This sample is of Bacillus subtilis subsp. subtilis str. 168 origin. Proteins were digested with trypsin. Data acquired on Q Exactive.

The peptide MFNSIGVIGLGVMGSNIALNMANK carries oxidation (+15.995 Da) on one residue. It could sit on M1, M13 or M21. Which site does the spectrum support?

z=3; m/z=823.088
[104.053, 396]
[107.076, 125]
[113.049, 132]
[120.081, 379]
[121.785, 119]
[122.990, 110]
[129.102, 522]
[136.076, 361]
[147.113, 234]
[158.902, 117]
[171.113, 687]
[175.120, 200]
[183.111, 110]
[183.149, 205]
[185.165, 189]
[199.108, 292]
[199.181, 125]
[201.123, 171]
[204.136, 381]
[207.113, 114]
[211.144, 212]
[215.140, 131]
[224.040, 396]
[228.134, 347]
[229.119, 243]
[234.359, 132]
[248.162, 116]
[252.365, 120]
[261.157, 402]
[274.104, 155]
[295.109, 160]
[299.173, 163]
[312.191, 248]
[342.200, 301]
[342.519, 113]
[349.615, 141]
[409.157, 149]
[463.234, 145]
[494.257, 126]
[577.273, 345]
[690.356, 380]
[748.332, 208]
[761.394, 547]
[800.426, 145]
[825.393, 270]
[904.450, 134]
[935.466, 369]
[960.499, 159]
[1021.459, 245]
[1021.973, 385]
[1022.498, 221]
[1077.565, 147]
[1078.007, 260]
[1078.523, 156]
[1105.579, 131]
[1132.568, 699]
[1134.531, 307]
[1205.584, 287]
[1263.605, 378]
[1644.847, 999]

Supporting ion data: b2 at 295.109, b9 at 935.466 and y12 at 1263.605. Fit: M1, not M13. y6 at 690.356, y7 at 761.394 and y11 at 1132.568 can be explained by M1 but not by M21. It is on M1, making the peptide M[Oxidation]FNSIGVIGLGVMGSNIALNMANK.

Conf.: very high
Peaks accounted for: 104.05 [immonium M], 120.08 [immonium F], 129.10 [y1-H2O], 147.11 [y1], 228.13 [int. GLG], 261.16 [y2], 295.11 [b2], 299.17 [int. NIA], 409.16 [b3], 463.23 [y4], 577.27 [y5], 690.36 [y6], 748.33 [b7-NH3], 761.39 [y7], 935.47 [b9], 1105.58 [b11], 1132.57 [y11], 1263.61 [y12]